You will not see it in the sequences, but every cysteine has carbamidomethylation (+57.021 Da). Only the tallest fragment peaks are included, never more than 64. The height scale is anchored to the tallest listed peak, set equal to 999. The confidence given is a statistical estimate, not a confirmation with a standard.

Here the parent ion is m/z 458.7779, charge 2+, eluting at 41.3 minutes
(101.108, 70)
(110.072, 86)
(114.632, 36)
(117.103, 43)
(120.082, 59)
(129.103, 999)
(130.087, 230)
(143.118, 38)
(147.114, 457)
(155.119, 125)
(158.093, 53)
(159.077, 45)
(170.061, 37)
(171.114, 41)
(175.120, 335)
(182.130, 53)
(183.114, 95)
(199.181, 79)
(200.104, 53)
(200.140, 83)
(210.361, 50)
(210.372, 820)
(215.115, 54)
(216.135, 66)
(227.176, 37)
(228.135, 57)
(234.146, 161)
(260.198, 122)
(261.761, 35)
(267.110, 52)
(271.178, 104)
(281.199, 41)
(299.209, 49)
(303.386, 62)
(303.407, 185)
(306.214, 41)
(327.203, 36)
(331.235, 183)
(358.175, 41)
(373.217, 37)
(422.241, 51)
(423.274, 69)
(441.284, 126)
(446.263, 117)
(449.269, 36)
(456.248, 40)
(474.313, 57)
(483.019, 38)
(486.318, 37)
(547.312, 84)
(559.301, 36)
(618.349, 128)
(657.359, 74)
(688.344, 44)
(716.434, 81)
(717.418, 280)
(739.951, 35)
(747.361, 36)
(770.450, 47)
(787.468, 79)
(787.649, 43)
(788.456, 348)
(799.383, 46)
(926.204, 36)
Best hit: KAVATN[Deamidated]AIK, 0.99
Modified residues: deamidation on N6
Elemental formula: C40H73N11O13
Calculated monoisotopic mass: 915.5389 Da
Error: +2.5 ppm
Matched intensity: 48%
Backbone bonds with an ion: 8 of 8
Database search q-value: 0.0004
Taxon: Drosophila melanogaster
Measured neutral mass: 915.541 Da
Residues the ladder does not order: none
Ion assignments:
101.108 → a1
129.103 → y1-H2O
130.087 → y1-NH3
147.114 → y1
182.130 → b2-H2O
183.114 → b2-NH3
200.140 → b2
260.198 → y2
281.199 → b3-H2O
299.209 → b3
331.235 → y3
446.263 → y4
547.312 → y5
618.349 → y6
657.359 → b7
717.418 → y7
770.450 → b8
788.456 → y8

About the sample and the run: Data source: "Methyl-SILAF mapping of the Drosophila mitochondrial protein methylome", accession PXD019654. Sample organism: Drosophila melanogaster. The digestion used trypsin. Fragmentation: HCD.